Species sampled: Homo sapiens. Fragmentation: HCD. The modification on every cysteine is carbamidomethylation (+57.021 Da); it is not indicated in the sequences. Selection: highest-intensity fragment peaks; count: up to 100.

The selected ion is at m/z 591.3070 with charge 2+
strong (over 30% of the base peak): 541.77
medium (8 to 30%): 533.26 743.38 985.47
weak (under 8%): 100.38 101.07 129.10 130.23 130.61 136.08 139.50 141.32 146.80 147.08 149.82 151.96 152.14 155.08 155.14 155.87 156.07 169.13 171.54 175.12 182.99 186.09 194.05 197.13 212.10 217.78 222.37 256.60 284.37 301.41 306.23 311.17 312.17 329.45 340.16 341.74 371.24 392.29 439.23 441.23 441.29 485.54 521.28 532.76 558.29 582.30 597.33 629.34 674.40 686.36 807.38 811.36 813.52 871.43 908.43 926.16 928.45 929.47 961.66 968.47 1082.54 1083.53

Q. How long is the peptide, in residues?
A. A total of 13 residues.

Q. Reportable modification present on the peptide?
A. No, none.

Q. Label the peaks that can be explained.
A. 175.12 y1 | 371.24 y3 | 629.34 y6 | 686.36 y7 | 743.38 y8 | 871.43 y9 | 928.45 y10 | 985.47 y11 | 1082.54 y12 | 541.77 y12^2+ | 197.13 b2 | 311.17 b4 | 439.23 b5 | 811.36 b10 | 908.43 b11 | 968.47 y11-17 | 532.76 y12-18^2+ | 533.26 y12-17^2+ | 169.13 a2 | 582.30 parent-18^2+ | 155.08 internal-PG | 186.09 internal-GQ | 212.10 internal-NP | 340.16 internal-PGGQ | 101.07 imm Q

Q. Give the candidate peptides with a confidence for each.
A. VPGGQGGSGNPVR - 99%

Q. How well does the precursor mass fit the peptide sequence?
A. Taking 591.3047 as the calculated m/z, the error equals +3.9 ppm.

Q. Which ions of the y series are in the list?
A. y1, y3, y6, y7, y8, y9, y10, y11 and y12.

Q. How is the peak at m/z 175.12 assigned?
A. m/z 175.12 represents y1, namely the last residue (R), charge 1+.